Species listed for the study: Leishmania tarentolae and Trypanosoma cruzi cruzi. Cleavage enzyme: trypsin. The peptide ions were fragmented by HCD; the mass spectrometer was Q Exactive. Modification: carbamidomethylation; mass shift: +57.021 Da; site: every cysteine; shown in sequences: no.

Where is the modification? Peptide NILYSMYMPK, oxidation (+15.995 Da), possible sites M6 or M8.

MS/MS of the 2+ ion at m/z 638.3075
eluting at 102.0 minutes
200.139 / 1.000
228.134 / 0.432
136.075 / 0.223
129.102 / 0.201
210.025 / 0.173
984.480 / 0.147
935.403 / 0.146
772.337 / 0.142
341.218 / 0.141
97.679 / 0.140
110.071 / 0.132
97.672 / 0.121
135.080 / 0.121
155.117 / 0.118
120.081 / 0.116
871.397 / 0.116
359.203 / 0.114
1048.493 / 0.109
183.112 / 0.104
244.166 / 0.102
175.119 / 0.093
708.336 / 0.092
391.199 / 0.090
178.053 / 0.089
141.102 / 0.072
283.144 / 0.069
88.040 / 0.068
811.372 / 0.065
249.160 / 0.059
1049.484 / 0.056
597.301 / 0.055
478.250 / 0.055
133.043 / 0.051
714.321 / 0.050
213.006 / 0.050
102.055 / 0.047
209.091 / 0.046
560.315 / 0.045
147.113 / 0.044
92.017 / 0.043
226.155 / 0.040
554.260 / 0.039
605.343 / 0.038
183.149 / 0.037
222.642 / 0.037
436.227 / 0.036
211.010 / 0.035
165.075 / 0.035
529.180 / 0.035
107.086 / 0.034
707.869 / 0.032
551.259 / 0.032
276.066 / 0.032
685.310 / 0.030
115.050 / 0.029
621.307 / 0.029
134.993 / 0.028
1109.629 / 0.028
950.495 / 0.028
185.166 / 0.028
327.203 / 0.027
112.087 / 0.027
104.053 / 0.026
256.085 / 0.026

The answer is M8, corresponding to NILYSMYM(+15.99)PK. The site that agrees with y3 at 391.199 and y4 at 554.260 is M8 and not M6.

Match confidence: near certain, 99%
Peak assignments: 147.113 y1, 244.166 y2, 391.199 y3, 554.260 y4, 685.310 y5, 772.337 y6, 935.403 y7, 1048.493 y8, 228.134 b2, 341.218 b3, 129.102 y1-H2O, 226.155 y2-H2O, 327.203 y3-CH4SO, 621.307 y5-CH4SO, 708.336 y6-CH4SO, 871.397 y7-CH4SO, 984.480 y8-CH4SO, 200.139 a2, 529.180 internal SMYM(+15.99), 104.053 imm. M, 136.075 imm. Y